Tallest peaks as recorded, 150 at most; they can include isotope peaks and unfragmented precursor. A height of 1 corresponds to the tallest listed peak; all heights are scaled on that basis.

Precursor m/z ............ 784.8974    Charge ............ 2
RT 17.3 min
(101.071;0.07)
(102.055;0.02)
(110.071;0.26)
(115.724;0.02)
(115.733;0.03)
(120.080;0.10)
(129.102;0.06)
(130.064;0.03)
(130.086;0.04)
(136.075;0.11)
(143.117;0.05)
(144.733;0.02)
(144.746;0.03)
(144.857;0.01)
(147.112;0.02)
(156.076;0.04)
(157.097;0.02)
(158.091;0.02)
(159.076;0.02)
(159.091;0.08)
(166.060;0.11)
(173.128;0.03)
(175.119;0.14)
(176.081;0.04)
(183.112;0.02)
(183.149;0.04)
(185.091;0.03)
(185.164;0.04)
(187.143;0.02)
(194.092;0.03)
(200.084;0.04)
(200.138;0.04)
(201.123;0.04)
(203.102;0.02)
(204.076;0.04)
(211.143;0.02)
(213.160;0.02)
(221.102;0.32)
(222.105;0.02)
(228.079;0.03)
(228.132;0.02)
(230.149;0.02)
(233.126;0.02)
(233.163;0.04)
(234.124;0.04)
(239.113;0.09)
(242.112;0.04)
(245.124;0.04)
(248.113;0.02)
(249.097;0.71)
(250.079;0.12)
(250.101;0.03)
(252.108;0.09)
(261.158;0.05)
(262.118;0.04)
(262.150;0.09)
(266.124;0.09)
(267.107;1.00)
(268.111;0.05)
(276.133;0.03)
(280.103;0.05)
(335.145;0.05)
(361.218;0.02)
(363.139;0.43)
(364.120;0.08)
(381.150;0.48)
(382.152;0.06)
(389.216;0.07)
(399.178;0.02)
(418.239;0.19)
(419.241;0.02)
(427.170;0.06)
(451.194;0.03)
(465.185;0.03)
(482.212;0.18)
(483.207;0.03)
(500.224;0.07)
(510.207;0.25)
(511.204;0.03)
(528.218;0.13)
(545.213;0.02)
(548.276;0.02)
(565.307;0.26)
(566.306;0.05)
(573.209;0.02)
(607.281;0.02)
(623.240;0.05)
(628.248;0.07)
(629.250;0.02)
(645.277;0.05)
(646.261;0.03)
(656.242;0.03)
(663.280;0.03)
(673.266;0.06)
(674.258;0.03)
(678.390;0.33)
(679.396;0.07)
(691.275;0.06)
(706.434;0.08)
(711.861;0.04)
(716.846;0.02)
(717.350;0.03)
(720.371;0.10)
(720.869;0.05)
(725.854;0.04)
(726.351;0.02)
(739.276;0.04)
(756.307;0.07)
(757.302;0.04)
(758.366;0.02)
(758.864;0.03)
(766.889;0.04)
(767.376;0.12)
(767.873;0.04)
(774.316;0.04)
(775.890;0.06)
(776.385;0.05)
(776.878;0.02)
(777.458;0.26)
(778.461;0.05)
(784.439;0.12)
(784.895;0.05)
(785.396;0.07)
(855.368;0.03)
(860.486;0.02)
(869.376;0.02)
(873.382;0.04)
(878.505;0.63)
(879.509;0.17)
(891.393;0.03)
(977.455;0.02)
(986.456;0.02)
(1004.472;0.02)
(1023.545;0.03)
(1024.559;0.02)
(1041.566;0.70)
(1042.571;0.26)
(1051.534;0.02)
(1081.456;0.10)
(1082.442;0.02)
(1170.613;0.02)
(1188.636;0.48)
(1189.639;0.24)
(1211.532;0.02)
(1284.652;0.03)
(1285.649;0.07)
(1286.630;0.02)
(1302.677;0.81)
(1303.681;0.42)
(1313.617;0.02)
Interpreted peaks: 267.107 (b2), 1302.677 (y11), 249.097 (b2-H2O), 1041.566 (y9), 878.505 (y8), 1188.636 (y10), 381.150 (b3), 363.139 (b3-H2O), 1303.681 (y11 iso1), 678.390 (y6), 110.071 (immonium H), 565.307 (y5), 777.458 (y7), 1042.571 (y9 iso1), 510.207 (b4-H2O), 1189.639 (y10 iso1), 418.239 (y4), 879.509 (y8 iso1), 175.119 (y1), 528.218 (b4), 136.075 (immonium Y), 720.371 (y12^2), 120.080 (immonium F), 252.108 (internal HN), 262.150 (y2), 239.113 (a2), 364.120 (b3-NH3), 1285.649 (y11-NH3), 679.396 (y6 iso1), 500.224 (a4), 785.396 (precursor^2 iso1), 129.102 (internal GV-CO), 775.890 (precursor-H2O^2), 382.152 (b3 iso1), 673.266 (b5-H2O), 691.275 (b5), 778.461 (y7 iso1), 268.111 (b2 iso1), 566.306 (y5 iso1), 720.869 (y12^2 iso1), 261.158 (internal LF), 784.895 (precursor^2), 776.385 (precursor-H2O^2 iso1), 233.163 (internal LF-CO), 245.124 (y2-NH3), 774.316 (b6-H2O), 711.861 (y12-NH3^2), 262.118 (internal NF), 234.124 (internal NF-CO), 201.123 (internal TV), 873.382 (b7-H2O), 185.164 (internal VL-CO), 173.128 (internal TV-CO), 250.101 (b2-H2O iso1), 674.258 (b5-NH3), 891.393 (b7), 548.276 (y5-NH3), 399.178 (internal HNF), 213.160 (internal VL), 102.055 (a1), 157.097 (internal GV), 183.112 (internal TV-H2O), 361.218 (y3), 158.091 (y1-NH3), 419.241 (y4 iso1), 1004.472 (b8)
Candidate: EHNFYTVLFGVSR (99%)
Modifications: none; Molecular formula: C73H105N19O20; Calculated monoisotopic mass: 1567.7783 Da; Precursor error: +1.2 ppm; Backbone bonds with an ion: 12 of 12; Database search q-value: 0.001; From protein: Citrate synthase, mitochondrial (cs, Q553V1); Position in protein: 408-420; Order not shown by the fragments: none

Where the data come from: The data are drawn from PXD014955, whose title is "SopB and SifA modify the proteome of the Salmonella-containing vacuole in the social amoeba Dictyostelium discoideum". Species listed for the study: Dictyostelium discoideum and Salmonella enterica subsp. enterica serovar Typhimurium str. 14028S. Vacuole-enriched fractions run on NuPAGE 4-12% gel, each lane cut into 10 slices, reduced, alkylated, in-gel trypsin digestion, C18 desalting; nano-LC (EASY-nLC 1000, 15 cm C18, 30 min gradient) on Q Exactive Plus, DDA top-10 HCD. Sample conditions: fraction: gel slice 6. The peptides result from digestion with trypsin. Fragmentation mode: HCD.